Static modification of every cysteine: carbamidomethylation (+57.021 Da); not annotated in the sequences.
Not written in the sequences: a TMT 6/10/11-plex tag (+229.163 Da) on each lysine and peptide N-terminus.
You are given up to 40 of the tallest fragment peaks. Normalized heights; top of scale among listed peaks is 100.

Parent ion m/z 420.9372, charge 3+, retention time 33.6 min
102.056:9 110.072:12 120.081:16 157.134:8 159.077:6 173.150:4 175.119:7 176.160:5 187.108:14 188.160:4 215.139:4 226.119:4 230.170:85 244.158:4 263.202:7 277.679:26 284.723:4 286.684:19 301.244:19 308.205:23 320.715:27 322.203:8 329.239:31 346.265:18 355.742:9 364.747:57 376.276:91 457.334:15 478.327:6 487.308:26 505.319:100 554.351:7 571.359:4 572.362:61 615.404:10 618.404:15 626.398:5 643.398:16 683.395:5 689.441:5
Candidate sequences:
  LQTAIEK 50%
  LQTALEK 50%
Neutral mass: 1259.790 Da
Ion assignments for the leading candidate: [(376.276, "y(1)"), (505.319, "y(2)"), (618.404, "y(3)"), (689.441, "y(4)"), (572.362, "b(3)"), (643.398, "b(4)"), (487.308, "y(2)-H2O"), (244.158, "y(2)-H2O++"), (554.351, "b(3)-H2O"), (615.404, "a(4)"), (102.056, "Imm-E"), (230.170, "tag ion")]

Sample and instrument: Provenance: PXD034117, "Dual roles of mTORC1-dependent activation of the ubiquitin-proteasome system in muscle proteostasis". This one is from Mus musculus. Conditions of this sample: material: skeletal muscle. Digestion: trypsin. The measurements were made on Q Exactive HF.